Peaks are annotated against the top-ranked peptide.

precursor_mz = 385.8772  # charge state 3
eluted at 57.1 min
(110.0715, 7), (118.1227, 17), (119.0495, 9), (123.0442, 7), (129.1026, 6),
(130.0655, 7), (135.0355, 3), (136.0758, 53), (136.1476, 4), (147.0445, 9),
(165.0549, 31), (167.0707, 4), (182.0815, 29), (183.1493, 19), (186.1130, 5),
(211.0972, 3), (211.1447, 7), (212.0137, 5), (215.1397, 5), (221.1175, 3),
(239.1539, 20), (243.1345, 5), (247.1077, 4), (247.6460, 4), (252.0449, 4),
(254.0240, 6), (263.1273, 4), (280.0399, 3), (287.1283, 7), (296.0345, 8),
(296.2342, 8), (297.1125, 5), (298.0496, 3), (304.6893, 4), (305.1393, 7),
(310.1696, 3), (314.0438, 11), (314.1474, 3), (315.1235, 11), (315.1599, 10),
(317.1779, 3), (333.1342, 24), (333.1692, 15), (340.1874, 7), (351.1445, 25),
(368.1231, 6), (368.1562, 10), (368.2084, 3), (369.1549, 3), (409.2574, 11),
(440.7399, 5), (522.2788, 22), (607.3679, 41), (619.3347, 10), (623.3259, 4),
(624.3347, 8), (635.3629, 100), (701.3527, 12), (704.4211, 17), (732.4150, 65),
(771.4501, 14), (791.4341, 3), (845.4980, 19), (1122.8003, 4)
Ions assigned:
110.0715 Imm-H
136.0758 Imm-Y
182.0815 y1
340.1874 PLE internal
522.2788 b4
607.3679 a5
635.3629 b5
704.4211 a6
732.4150 b6
845.4980 b7
ID: VERHLPLEY
ID confidence: 0.99
PTMs: none
Matched intensity: 45%
Bond coverage: 5 of 8
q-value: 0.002
Source protein: Centromere protein T (CENPT, Q96BT3)
Residues: 535-543
Precursor neutral mass: 1154.610 Da
Residues whose order the peaks leave open: V1-H4

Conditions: Biological source: Homo sapiens. The sample: material: primary tumor tissue (large intestine); clinical group: colorectal adenocarcinoma; extract: HLA class I peptides (W6/32 immunoprecipitation). Protease: none. Analysis was carried out on Orbitrap Ascend.